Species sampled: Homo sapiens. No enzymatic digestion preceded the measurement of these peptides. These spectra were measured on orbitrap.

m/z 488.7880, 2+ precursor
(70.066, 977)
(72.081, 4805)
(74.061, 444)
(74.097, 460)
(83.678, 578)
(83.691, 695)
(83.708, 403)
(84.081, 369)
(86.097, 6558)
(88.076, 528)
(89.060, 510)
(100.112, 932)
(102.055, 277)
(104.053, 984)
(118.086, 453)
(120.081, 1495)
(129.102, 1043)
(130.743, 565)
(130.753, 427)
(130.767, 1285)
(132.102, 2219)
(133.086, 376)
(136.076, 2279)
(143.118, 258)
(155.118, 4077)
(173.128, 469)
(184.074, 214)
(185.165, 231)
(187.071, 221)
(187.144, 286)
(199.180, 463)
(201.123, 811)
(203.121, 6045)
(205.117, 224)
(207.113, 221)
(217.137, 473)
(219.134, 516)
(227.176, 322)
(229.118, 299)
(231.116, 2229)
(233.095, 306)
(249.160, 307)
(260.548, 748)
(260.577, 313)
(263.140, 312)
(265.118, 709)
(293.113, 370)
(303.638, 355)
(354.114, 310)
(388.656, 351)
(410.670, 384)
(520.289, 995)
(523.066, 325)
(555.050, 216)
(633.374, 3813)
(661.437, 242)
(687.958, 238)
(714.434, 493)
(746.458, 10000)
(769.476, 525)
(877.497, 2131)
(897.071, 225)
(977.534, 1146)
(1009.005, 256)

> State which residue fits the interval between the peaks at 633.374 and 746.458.
The spacing of 113.084 matches leucine or isoleucine (L/I), whose residue mass is 113.084.

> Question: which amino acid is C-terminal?
The residue is leucine or isoleucine (L/I).

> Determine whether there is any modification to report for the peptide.
None to report.

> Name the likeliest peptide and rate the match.
VMIIRTML
Confidence: 99%

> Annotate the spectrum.
72.081: Imm-V | 74.061: Imm-T | 86.097: Imm-L/I | 104.053: Imm-M | 132.102: y1+ | 199.180: II-CO internal | 203.121: a2+ | 227.176: II internal | 231.116: b2+ | 233.095: TM internal | 263.140: y2+ | 520.289: y4+ | 633.374: y5+ | 714.434: b6+ | 746.458: y6+ | 877.497: y7+

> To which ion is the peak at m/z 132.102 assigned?
m/z 132.102: y1+, the last residue (L), charge 1+.